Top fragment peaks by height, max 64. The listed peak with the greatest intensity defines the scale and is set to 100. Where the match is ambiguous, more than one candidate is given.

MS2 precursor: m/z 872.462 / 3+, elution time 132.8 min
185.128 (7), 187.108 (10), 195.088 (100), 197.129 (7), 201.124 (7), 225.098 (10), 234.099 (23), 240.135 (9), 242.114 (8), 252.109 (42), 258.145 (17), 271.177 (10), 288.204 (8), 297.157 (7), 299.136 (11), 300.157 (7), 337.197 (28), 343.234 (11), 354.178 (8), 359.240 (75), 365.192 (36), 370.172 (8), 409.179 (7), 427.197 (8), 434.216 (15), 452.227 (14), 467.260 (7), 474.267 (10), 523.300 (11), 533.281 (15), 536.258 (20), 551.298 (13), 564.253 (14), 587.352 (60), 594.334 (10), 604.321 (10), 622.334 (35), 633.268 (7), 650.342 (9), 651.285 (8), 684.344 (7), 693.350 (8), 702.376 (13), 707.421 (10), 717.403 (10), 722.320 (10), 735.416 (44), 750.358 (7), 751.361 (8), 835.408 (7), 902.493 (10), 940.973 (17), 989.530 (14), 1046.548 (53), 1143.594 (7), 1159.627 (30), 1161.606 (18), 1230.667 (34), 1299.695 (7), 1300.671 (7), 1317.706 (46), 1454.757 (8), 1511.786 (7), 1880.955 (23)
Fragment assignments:
mz,ion
195.09,b2
359.24,y3
587.35,y5
1046.55,y10
1317.71,y13
735.42,b8
252.11,b3
365.19,b4
622.33,b7
1230.67,y12
1159.63,y11
337.20,a4
1880.96,y20
234.10,b3-H2O
1161.61,b14
940.97,y20++
258.15,int. GLS
434.22,b5-H2O
533.28,b6-H2O
452.23,b5
989.53,y9
702.38,y6
551.30,b6
299.14,int. PGSG
523.30,a6
707.42,a8
187.11,int. SV
717.40,b8-H2O
271.18,y2-NH3
594.33,a7
902.49,y8
225.10,int. HS
604.32,b7-H2O
474.27,y4
240.14,int. GLS-H2O
650.34,y13-H2O++
427.20,int. PGSGAG
370.17,int. PGSGA
693.35,b16++
1454.76,y14
288.20,y2
242.11,int. PGS
684.34,b16-H2O++
1511.79,y15
1300.67,y13-NH3
201.12,int. LS
1299.70,y13-H2O
185.13,int. AL
300.16,int. LDA
1143.59,b14-H2O
Proposed sequence: HGGLSVALPGSGAGHSALGSTVDLDALR
Est. probability: 99%
Modified residues: none; Elemental formula: C111H183N35O38; Calculated monoisotopic mass: 2614.3463 Da; Matched intensity: 89%; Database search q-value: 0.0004; Protein match: Kinesin motor domain-containing protein (CHLRE_12g546100v5, A0A2K3D6I6); Residues: 877-904; Order taken from the database: H1-G2, P9-A13, T21-V22, L27-R28

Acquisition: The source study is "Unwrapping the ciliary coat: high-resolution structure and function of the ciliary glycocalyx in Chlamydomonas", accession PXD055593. Material from Chlamydomonas reinhardtii was analysed. Experimental condition: strain: M32; genotype: wild type; material: isolated cilia. Enzyme used for proteolysis: trypsin. For these measurements the instrument was Q Exactive HF and fragmentation was done by HCD.